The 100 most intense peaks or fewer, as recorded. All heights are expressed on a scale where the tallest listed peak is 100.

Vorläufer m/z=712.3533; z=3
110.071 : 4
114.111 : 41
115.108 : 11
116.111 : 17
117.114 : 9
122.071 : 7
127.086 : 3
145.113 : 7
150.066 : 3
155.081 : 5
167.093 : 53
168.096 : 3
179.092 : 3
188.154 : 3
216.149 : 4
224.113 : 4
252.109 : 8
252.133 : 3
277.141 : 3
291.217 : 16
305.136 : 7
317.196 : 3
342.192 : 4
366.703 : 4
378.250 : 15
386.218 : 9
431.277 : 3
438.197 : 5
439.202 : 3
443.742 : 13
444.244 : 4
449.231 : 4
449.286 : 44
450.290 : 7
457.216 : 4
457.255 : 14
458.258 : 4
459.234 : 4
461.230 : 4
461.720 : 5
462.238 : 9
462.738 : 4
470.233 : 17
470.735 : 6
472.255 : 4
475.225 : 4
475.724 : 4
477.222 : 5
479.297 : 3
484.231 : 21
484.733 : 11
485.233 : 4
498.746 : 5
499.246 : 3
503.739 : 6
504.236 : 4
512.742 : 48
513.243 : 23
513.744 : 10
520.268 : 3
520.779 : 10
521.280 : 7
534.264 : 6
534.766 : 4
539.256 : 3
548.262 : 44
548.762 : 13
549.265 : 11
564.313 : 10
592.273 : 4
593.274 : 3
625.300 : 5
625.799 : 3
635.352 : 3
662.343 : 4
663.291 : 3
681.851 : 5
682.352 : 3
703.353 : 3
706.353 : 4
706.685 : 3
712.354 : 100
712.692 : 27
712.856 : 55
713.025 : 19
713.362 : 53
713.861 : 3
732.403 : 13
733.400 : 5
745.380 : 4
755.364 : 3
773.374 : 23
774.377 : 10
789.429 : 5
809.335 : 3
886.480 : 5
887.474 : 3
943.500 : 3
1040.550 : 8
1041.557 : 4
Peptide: (itraq4)-ATC(cam)APQH(cam)GAPGPGPADASK(itraq4)
Estimated confidence: fairly high, 90%
PTMs: an iTRAQ 4-plex tag on the N-terminus, carbamidomethylation on C3, carbamidomethylation on H7 and an iTRAQ 4-plex tag on K19
Theoretical neutral mass: 2134.0469 Da
Error: -4.1 ppm
Explained intensity: 69%
Cleavages seen: 17 of 18
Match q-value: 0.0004
From protein: Filamin-A (FLNA, P21333)
Location: 2541-2559
Organism: Homo sapiens
Precursor neutral mass: 2134.038 Da
Order not fixed by the main ion series: P5-Q6
Ions assigned:
110.071 → imm H
114.111 → reporter ion
115.108 → reporter ion
116.111 → reporter ion
117.114 → reporter ion
127.086 → int PG-CO
155.081 → int PG
188.154 → a1
216.149 → b1
224.113 → int H(cam)G-CO
252.109 → int H(cam)G
252.133 → int PGP
291.217 → y1
317.196 → b2
366.703 → y6(2+)
378.250 → y2
386.218 → y7-H2O(2+)
431.277 → y3-H2O
438.197 → int PGPAD
439.202 → int PGPAD isotope
443.742 → y8(2+)
444.244 → y8(2+) isotope
449.231 → a3
449.286 → y3
450.290 → y3 isotope
472.255 → y9(2+)
475.225 → b7-H2O(2+)
475.724 → b7-H2O(2+) isotope
477.222 → b3
484.231 → b7(2+)
484.733 → b7(2+) isotope
485.233 → b7(2+) 2nd isotope
503.739 → b8-H2O(2+)
504.236 → b8-H2O(2+) isotope
512.742 → b8(2+)
513.243 → b8(2+) isotope
513.744 → b8(2+) 2nd isotope
520.268 → a4
520.779 → y10(2+)
521.280 → y10(2+) isotope
539.256 → b9-H2O(2+)
548.262 → b4
549.265 → b4 isotope
564.313 → y4
625.300 → b11(2+)
625.799 → b11(2+) isotope
635.352 → y5
681.851 → y13(2+)
682.352 → y13(2+) isotope
706.353 → precursor-H2O(3+)
706.685 → precursor-H2O(3+) isotope
712.354 → precursor(3+)
712.692 → precursor(3+) isotope
713.025 → precursor(3+) 2nd isotope
732.403 → y6
733.400 → y6 isotope
745.380 → a6
755.364 → b6-H2O
773.374 → b6
774.377 → b6 isotope
789.429 → y7
886.480 → y8
943.500 → y9
1040.550 → y10
1041.557 → y10 isotope

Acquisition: Source species: Homo sapiens. Experimental condition: material: brain vessel tissue; groups in itraq mix: control and three intracranial aneurysm subgroups (pooled). The digestion used trypsin. Peptides were fragmented with HCD and the spectra were recorded on LTQ Orbitrap.